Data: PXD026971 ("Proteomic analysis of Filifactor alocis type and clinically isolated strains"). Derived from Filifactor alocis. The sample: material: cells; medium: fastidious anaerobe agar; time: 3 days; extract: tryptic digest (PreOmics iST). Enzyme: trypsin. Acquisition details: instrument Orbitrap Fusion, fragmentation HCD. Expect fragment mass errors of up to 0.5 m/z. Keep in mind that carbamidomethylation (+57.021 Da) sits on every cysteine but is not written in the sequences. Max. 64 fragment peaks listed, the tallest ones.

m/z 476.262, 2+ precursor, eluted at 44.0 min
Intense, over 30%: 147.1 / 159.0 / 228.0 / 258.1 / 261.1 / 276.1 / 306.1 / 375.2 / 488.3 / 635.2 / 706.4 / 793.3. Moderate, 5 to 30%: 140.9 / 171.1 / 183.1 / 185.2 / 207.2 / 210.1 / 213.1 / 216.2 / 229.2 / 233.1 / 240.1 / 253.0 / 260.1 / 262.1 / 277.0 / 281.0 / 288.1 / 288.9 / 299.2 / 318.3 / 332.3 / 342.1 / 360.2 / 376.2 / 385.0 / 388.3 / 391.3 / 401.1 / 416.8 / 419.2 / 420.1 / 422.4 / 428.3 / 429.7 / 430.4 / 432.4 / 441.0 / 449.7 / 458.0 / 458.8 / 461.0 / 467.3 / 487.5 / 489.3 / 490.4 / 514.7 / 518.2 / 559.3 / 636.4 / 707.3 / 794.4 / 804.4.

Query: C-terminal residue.
Lysine, K.

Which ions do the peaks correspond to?
140.9 (b2-H2O) | 147.1 (y1) | 159.0 (b2) | 228.0 (b3-H2O) | 258.1 (y2-H2O) | 276.1 (y2) | 299.2 (b4-H2O) | 318.3 (y5^2+) | 375.2 (y3) | 376.2 (y3 13C) | 467.3 (precursor-H2O^2+) | 488.3 (y4) | 489.3 (y4 13C) | 559.3 (b6-H2O) | 635.2 (y5) | 636.4 (y5 13C) | 706.4 (y6) | 707.3 (y6 13C) | 793.3 (y7) | 794.4 (y7 13C)

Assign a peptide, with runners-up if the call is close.
GTSAFIVEK
Probability: 0.99

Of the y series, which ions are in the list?
y1, y2, y3, y4, y5, y6 and y7.

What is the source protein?
Acyl-CoA dehydrogenase, C-terminal domain protein (HMPREF0389_00744, D6GPX1), residues 180 to 188.